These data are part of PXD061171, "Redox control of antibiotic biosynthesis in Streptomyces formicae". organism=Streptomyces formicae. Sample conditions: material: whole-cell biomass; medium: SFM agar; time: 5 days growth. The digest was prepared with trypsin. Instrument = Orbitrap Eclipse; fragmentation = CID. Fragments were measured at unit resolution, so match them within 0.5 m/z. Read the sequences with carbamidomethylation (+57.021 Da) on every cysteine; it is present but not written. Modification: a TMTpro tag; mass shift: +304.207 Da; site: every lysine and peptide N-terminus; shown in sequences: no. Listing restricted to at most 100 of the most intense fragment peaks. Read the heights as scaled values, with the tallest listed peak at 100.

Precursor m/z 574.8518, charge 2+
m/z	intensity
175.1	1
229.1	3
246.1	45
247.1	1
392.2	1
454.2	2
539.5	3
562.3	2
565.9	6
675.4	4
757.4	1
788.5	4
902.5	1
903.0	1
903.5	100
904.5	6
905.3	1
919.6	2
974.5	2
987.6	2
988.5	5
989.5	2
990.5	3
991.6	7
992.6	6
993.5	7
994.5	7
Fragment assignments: 903.5: b6, 246.1: y2, 565.9: precursor-H2O^2, 904.5: b6 isotope, 675.4: b4, 788.5: b5, 229.1: y2-NH3, 974.5: b7, 562.3: b3, 757.4: y7, 392.2: b1, 175.1: y1
Best candidate: SGLLLDAR (prob. 99%)
Calculated monoisotopic mass: 1147.6886 Da; Precursor error: +0.4 ppm; Explained intensity: 78%; Bonds covered: 6 of 7; Neutral mass: 1147.689 Da; Residues the ladder does not order: G2-L3